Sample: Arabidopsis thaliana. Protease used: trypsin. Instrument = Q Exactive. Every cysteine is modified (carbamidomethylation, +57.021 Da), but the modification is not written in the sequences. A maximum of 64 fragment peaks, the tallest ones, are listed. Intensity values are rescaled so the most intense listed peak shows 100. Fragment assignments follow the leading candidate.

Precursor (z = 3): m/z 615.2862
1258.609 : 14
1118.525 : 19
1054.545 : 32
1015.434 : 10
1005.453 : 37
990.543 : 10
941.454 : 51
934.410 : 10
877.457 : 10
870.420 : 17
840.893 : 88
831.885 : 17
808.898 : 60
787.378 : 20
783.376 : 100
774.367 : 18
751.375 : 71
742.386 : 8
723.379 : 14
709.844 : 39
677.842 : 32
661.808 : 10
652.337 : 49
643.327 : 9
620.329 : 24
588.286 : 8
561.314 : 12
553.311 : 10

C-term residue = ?
The residue is lysine (K).

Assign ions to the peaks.
y5 = 553.311, y7 +SM(ox) = 787.378, y8 +M(ox) = 934.410, y9 +A = 1005.453, y10 +L = 1118.525, y13²⁺ +DGK = 709.844, y14²⁺ +F = 783.376, y15²⁺ +D = 840.893, y7-CH4SO = 723.379, y8-CH4SO = 870.420, y9-CH4SO = 941.454, y10-CH4SO = 1054.545, y12-H2O²⁺ = 643.327, y13-CH4SO²⁺ = 677.842, y14-CH4SO²⁺ = 751.375, y14-H2O²⁺ = 774.367, y15-CH4SO²⁺ = 808.898, y15-H2O²⁺ = 831.885

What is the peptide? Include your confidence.
YDFDGKLAM(ox)SM(ox)TAHPK - firm

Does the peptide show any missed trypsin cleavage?
1, located after K6.

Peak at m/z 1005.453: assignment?
m/z 1005.453 corresponds to y9, i.e. the last 9 residues (AMSMTAHPK), charge 1+.